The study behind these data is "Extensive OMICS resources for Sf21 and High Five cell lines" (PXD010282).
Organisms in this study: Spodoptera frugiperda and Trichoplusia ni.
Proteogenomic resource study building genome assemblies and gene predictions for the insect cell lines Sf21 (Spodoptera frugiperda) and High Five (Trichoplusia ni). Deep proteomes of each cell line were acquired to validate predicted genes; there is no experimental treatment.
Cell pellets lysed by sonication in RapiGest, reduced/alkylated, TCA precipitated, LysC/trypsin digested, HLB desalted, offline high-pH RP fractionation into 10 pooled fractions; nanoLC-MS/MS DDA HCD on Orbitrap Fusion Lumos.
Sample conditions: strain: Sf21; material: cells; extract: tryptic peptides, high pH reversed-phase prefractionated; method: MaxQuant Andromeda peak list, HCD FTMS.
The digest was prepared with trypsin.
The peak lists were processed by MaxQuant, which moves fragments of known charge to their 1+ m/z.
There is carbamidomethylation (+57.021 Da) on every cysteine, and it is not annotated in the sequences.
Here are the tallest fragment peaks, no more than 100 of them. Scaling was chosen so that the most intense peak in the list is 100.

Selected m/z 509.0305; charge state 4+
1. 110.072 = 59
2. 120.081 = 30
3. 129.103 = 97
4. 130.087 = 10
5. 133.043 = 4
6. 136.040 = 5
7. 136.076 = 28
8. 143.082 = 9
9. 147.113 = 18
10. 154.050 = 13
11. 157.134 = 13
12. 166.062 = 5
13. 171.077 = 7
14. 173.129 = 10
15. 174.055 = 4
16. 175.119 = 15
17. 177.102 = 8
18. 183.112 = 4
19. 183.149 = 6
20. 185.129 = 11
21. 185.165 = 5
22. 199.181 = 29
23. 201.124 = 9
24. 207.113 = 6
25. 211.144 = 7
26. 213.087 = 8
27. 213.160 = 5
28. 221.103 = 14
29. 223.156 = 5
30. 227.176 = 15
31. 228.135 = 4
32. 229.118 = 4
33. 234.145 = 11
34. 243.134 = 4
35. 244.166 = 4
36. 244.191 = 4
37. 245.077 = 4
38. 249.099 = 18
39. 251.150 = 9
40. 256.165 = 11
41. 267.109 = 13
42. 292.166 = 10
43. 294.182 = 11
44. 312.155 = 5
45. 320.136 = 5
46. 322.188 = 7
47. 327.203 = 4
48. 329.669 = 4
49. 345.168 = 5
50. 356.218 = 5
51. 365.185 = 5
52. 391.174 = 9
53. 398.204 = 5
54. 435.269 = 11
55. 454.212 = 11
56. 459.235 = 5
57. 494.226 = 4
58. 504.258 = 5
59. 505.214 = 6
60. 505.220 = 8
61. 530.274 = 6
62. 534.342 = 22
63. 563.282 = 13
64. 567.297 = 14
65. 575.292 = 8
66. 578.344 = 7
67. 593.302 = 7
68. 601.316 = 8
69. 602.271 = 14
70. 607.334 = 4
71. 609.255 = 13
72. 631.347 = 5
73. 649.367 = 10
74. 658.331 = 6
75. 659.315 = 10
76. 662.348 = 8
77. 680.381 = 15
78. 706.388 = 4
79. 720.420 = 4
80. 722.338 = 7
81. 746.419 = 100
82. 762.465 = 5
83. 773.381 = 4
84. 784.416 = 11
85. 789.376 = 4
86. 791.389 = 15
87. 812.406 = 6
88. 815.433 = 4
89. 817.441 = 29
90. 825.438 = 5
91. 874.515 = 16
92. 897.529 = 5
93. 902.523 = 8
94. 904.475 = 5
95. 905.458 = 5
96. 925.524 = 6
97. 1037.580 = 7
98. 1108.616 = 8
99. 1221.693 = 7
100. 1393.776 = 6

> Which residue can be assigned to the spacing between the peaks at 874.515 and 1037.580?
Gap of 163.065 observed, consistent with residue mass 163.063 for tyrosine (Y).

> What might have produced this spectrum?
SM[+15.9949]NRPPLIAYKPDVLFR - secure

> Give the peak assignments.
120.081: immonium F, 136.076: immonium Y, 171.077: b2-CH4SO, 175.119: y1, 312.155: internal PDV, 322.188: y2, 435.269: y3, 505.220: b4, 534.342: y4, 602.271: b5, 649.367: y5, 746.419: y6, 784.416: a7, 812.406: b7, 874.515: y7, 1037.580: y8, 1108.616: y9, 1221.693: y10

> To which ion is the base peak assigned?
What appears at m/z 746.419 is y6, namely the last 6 residues (PDVLFR), charge 1+.

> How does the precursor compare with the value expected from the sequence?
The calculated m/z is 509.0305, so the error is 0.0 ppm.